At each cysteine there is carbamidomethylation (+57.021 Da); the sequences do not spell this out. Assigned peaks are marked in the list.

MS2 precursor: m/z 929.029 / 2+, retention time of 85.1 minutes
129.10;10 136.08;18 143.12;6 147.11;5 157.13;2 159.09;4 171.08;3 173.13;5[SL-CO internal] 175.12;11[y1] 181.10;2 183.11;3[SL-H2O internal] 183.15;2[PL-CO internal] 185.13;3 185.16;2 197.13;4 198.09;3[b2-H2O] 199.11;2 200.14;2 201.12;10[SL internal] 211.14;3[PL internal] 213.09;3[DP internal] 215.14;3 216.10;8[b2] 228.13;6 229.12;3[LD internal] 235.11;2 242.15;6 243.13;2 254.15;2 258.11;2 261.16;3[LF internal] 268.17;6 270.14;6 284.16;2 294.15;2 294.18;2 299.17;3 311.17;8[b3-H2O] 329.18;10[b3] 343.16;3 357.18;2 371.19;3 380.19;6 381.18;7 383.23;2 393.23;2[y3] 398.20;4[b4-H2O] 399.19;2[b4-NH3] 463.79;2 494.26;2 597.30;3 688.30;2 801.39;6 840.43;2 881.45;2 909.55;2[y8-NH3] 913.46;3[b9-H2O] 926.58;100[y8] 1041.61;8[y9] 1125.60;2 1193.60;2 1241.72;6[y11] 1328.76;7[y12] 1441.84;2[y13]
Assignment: QSLSLSSLDPPLLLFAR
P(correct): 0.99
Calculated mass: 1856.0407 Da
Backbone bonds with an ion: 9 of 16
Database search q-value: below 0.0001
Protein: F-box domain-containing protein (PTTT1_LOCUS25724, A0A8J9X7D1)
Species: Phaeodactylum tricornutum
Neutral mass: 1856.043 Da

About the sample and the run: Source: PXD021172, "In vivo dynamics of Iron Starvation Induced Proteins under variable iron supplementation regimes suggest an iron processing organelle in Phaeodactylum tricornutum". Source organism: Phaeodactylum tricornutum. The sample: material: cells. Peptides were produced with trypsin as the protease. Recorded on Q Exactive Plus.